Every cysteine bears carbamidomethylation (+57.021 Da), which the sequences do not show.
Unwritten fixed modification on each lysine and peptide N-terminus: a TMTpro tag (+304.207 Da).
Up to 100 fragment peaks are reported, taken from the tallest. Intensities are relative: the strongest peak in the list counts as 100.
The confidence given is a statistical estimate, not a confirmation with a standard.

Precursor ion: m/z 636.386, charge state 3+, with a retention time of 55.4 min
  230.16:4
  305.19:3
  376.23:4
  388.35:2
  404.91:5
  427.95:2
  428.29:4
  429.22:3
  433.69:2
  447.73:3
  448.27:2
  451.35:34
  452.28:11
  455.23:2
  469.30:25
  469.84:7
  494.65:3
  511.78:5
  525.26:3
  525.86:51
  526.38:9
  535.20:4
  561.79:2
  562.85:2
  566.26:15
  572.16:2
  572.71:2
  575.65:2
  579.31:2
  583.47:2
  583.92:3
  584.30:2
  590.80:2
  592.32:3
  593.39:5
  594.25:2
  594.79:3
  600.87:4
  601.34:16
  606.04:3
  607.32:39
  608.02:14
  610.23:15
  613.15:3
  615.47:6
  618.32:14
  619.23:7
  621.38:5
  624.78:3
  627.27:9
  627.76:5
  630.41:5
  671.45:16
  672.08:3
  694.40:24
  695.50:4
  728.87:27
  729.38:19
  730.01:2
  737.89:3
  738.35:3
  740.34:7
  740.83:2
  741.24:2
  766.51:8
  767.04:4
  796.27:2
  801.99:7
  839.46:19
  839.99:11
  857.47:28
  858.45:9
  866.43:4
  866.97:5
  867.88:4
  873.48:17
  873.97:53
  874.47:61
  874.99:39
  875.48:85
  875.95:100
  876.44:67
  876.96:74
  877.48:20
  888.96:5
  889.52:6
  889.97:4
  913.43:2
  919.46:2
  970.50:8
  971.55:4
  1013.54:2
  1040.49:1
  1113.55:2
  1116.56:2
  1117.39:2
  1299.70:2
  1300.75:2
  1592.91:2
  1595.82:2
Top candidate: AKEIYGADK - firm
Modifications: only the fixed ones
Elemental formula: C68[13C]21H146N14[15N]6O24
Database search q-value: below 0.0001
Species: Streptomyces formicae
Ions assigned:
y1	451.35
y2	566.26
y4	694.40
y5	857.47
y6	970.50
y8^2	766.51
b1	376.23
b2^2	404.91
b3^2	469.30
b4^2	525.86
b5^2	607.32
b7^2	671.45
b8^2	728.87
y5-H2O	839.46
b6-H2O^2 or b6-NH3^2	627.27
y1 isotope	452.28
y4 isotope	695.50
y5 isotope	858.45
y6 isotope	971.55

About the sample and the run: Source species: Streptomyces formicae. The protein sample was treated with trypsin for digestion. Note that the data were acquired on Orbitrap Eclipse with CID fragmentation. Fragment tolerance: 0.5 m/z.